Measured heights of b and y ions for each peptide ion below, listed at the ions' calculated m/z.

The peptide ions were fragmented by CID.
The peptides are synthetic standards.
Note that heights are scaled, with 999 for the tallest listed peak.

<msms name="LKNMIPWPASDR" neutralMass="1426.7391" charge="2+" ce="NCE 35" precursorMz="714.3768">
<moz>828.400 600.354 1186.567 941.484 545.268 697.407 883.486 487.270 1072.524 657.835 242.186 1253.635 731.347</moz>
<int>999 390 150 90 70 60 60 50 50 30 20 20 10</int>
<assignment>"y7" "b5" "y10" "y8" "y5" "b6" "b7" "b4" "y9" "y11^2" "b2" "b11" "y6"</assignment>
</msms>

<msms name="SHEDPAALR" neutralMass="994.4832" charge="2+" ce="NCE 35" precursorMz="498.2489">
<moz>527.330 771.400 469.168 225.098 642.357 354.141 454.733 821.379 175.119 708.295 288.203 637.258 411.193 215.642 235.088 321.682 359.240 566.221</moz>
<int>999 899 679 519 380 270 260 120 70 50 40 40 30 20 20 20 20 10</int>
<assignment>"y5" "y7" "b4" "b2" "y6" "b3" "y8^2" "b8" "y1" "b7" "y2" "b6" "b8^2" "y4^2" "b4^2" "y6^2" "y3" "b5"</assignment>
</msms>

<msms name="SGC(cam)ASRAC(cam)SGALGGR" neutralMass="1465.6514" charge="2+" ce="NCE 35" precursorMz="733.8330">
<moz>848.404 1178.504 777.367 1065.420 617.337 619.262 690.299 1292.547 530.305 850.329 402.246 289.162 994.383 305.091 581.791 618.266 661.806 1235.526 937.361 473.283 502.756 546.272 376.129 533.214 232.140 425.668 463.161 589.756 309.172 389.187 469.184 497.695 1091.537 1162.575 345.653</moz>
<int>999 470 460 450 390 290 270 260 250 190 170 160 140 120 120 120 120 120 110 80 80 80 60 50 40 40 40 40 30 20 20 20 20 20 10</int>
<assignment>"y9" "b12" "y8" "b11" "y7" "b6" "b7" "b14" "y6" "b8" "y4" "y3" "b10" "b3" "y12^2" "b13^2" "y13^2" "b13" "b9" "y5" "y10^2" "y11^2" "b4" "b11^2" "y2" "b8^2" "b5" "b12^2" "y7^2" "y8^2" "b9^2" "b10^2" "y11" "y12" "b7^2"</assignment>
</msms>

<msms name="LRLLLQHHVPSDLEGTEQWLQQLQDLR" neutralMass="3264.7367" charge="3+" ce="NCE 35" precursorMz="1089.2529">
<moz>1110.689 1078.535 1034.053 874.562 555.848 1013.574 705.404 1183.634 826.468 900.490 1011.621 970.023 1311.693 506.314 1247.664 1127.092 1327.712 1128.069 1329.157 1432.264 1199.653 644.373 737.503 1614.823 531.289 772.431 1409.801 1856.950 761.946 1368.235 507.291 854.978 1456.754 986.492 1294.774 1385.699 1557.802 609.445 905.502 1546.320 403.230 647.891 1265.128 1651.928 1743.866 496.361 807.915 872.437 1030.008 1207.742 1442.241 1522.885 779.405 1498.783</moz>
<int>999 408 354 344 322 322 311 290 279 279 258 236 236 226 226 215 183 161 161 161 140 118 118 118 107 107 97 97 86 86 75 64 64 54 54 54 54 43 43 43 32 32 32 32 32 21 21 21 21 21 21 21 11 11</int>
<assignment>"b9" "y18^2" "b18^2" "b7" "b9^2" "y8" "b12^2" "b20^2" "b14^2" "y7" "b8" "b17^2" "b22^2" "b8^2" "b21^2" "b19^2" "y10" "y19^2" "y22^2" "b24^2" "y9" "y5" "b6" "y13" "y4" "y6" "b12" "y15" "b13^2" "b23^2" "y8^2" "b15^2" "y11" "y16^2" "b11" "y23^2" "y12" "b5" "b16^2" "b26^2" "y3" "b11^2" "y21^2" "b14" "y14" "b4" "y13^2" "y14^2" "y17^2" "b10" "y24^2" "b13" "y12^2" "y25^2"</assignment>
</msms>

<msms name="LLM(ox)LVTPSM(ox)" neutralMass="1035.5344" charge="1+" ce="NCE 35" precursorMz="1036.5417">
<moz>687.411 451.186 586.363 350.138 871.496 374.211 487.295 810.374 550.254 663.338 784.464</moz>
<int>999 390 170 130 80 60 60 50 30 30 20</int>
<assignment>"b6" "y4" "b5" "y3" "b8" "b3" "b4" "y7" "y5" "y6" "b7"</assignment>
</msms>

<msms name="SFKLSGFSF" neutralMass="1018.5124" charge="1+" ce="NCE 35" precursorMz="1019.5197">
<moz>767.409 854.441 620.340 785.419 476.287 563.319 657.324 363.203 932.488 457.208 544.240</moz>
<int>999 659 420 390 310 190 160 40 30 20 20</int>
<assignment>"b7" "b8" "b6" "y7" "b4" "b5" "y6" "b3" "y8" "y4" "y5"</assignment>
</msms>

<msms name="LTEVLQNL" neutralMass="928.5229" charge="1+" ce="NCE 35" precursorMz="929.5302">
<moz>798.436 684.393 556.334 487.287 374.203 443.250 586.356 715.398 816.446 344.182</moz>
<int>999 899 470 320 270 270 180 120 90 50</int>
<assignment>"b7" "b6" "b5" "y4" "y3" "b4" "y5" "y6" "y7" "b3"</assignment>
</msms>

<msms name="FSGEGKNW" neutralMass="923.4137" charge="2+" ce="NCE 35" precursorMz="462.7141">
<moz>690.321 235.108 504.257 421.172 777.353 720.331 205.097 447.235 633.299 319.140 606.288 345.664 292.129 389.180 478.193</moz>
<int>999 400 390 190 190 180 120 70 70 60 60 40 20 20 10</int>
<assignment>"y6" "b2" "y4" "b4" "y7" "b7" "y1" "y3" "y5" "y2" "b6" "y6^2" "b3" "y7^2" "b5"</assignment>
</msms>

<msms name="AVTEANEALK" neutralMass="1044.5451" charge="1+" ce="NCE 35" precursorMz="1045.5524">
<moz>645.357 875.447 786.363 715.326 574.320 899.447 774.399 460.277 472.240 586.283 331.234 401.203 974.515</moz>
<int>999 809 759 659 539 529 390 270 170 150 130 80 50</int>
<assignment>"y6" "y8" "b8" "b7" "y5" "b9" "y7" "y4" "b5" "b6" "y3" "b4" "y9"</assignment>
</msms>

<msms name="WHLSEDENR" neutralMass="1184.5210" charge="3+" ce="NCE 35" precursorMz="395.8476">
<moz>384.669 533.231 327.156 418.204 289.162 267.119 653.304 375.157 449.190 437.230 524.262 431.699 331.641 324.146 506.212 175.119 219.118 500.228 768.331 209.606 262.634 662.274</moz>
<int>999 555 539 444 412 365 238 222 206 127 127 95 79 63 63 48 48 48 48 32 32 16</int>
<assignment>"b6^2" "y4" "b5^2" "y3" "y2" "y4^2" "b5" "y6^2" "b7^2" "b3" "b4" "y7^2" "y5^2" "b2" "b8^2" "y1" "b3^2" "y8^2" "b6" "y3^2" "b4^2" "y5"</assignment>
</msms>

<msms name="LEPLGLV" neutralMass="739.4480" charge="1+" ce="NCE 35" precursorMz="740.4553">
<moz>498.329 623.376 627.371 510.292 453.271 340.187 243.134</moz>
<int>999 879 400 140 110 40 10</int>
<assignment>"y5" "b6" "y6" "b5" "b4" "b3" "b2"</assignment>
</msms>

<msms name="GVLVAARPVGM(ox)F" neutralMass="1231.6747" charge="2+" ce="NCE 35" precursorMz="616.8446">
<moz>566.264 667.425 864.440 534.305 793.403 722.365 511.324 863.546 440.287 538.800 963.508 270.181 369.250 370.143 482.258 588.334 920.568 469.212 1067.603 313.122 460.787 397.205</moz>
<int>999 919 539 509 340 280 210 200 160 130 130 120 120 110 80 50 40 30 30 20 20 10</int>
<assignment>"y5" "b7" "y8" "b11^2" "y7" "y6" "b6" "b9" "b5" "y10^2" "y9" "b3" "b4" "y3" "y9^2" "y11^2" "b10" "y4" "b11" "y2" "b10^2" "y7^2"</assignment>
</msms>

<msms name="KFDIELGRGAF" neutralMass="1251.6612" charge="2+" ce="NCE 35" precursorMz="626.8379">
<moz>1124.573 977.505 749.394 862.478 544.298 507.267 620.352 391.198 746.408 504.282 508.780 276.171 373.708 480.269 959.531 450.246 633.324 803.430 1087.589 375.201 562.790</moz>
<int>999 979 789 749 569 460 450 270 150 140 120 110 110 110 80 50 40 30 30 10 10</int>
<assignment>"y10" "y9" "y7" "y8" "b10^2" "y5" "y6" "b3" "b6" "b4" "b9^2" "b2" "b6^2" "b8^2" "b8" "y4" "b5" "b7" "b10" "y7^2" "y10^2"</assignment>
</msms>